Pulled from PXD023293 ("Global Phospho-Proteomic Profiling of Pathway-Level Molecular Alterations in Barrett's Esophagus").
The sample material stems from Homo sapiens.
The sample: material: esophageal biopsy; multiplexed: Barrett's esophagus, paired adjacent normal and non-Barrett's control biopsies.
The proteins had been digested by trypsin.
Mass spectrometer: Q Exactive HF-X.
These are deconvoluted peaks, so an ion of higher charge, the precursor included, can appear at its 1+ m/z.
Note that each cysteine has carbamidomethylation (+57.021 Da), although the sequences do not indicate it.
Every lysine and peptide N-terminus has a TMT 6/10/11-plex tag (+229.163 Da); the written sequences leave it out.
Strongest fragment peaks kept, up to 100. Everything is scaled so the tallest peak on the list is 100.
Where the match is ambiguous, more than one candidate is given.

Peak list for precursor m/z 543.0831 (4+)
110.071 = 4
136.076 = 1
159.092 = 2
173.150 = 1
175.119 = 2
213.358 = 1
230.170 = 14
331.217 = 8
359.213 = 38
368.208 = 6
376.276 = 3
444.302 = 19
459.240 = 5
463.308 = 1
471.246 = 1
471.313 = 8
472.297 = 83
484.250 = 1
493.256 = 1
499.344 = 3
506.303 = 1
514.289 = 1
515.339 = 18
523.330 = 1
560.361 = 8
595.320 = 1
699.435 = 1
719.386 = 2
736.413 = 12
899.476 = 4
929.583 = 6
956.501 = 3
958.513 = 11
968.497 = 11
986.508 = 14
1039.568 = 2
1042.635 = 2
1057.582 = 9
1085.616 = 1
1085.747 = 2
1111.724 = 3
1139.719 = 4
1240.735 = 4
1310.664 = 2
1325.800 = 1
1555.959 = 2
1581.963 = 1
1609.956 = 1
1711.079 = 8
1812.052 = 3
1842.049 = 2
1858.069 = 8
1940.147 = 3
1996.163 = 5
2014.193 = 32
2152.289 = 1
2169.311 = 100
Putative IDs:
1. NDIKPIWQRPSK: 90%
Modified residues: only the fixed ones
Formula: C91[13C]12H168N23[15N]3O24
Intensity explained: 33%
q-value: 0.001
Species: Homo sapiens
Observed mass: 2168.303 Da
Termini: one end was not made by the enzyme
Stretches of unproven order: N1-D2, I3-K4, P5-I6, Q8-R9
Identified fragments:
376.276,y1+ +K
463.308,y2+ +S
560.361,y3+ +P
1240.735,y8+
1711.079,y10+ +IK
459.240,b2+ +ND
929.583,b4+ +IK
1139.719,b6+ +PI
1325.800,b7+ +W
1609.956,b9+ +QR
699.435,y4-NH3+
1111.724,a6+
1581.963,a9+
2169.311,precursor+
159.092,imm W
230.170,tag ion